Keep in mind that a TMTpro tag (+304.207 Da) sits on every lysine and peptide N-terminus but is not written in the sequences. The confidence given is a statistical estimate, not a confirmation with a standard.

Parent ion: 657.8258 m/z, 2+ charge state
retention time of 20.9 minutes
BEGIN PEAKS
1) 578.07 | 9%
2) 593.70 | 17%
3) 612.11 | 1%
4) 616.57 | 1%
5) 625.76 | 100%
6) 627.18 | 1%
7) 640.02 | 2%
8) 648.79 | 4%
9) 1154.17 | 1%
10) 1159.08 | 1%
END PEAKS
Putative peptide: M(+15.99)ENAM(+15.99)GLGR, tentative, 60%
Observed mass: 1313.637 Da
Peaks accounted for:
  648.79 p-18^2+

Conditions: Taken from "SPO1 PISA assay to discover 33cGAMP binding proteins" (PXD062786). Sample organism: Bacillus phage SPO1. Infected lysate plus ligand (200 µM) heated 48–58 °C; soluble fraction reduced, alkylated, precipitated, trypsin/LysC digested, TMTpro 16-plex labelled, pooled, high-pH fractionated (6); Orbitrap Eclipse with FAIMS, 180-min nanoLC, SPS-MS3 quantification. The sample: material: phage-infected cell lysate; extract: soluble protein after heat treatment (PISA); multiplexed conditions: buffer control, 3′3′-cGAMP 200 µM, 3′3′-cGG 200 µM; heat gradient 48–58 °C. The digesting enzyme was trypsin. Spectra from Orbitrap Eclipse, fragmentation method CID. Expect fragment mass errors of up to 0.5 m/z.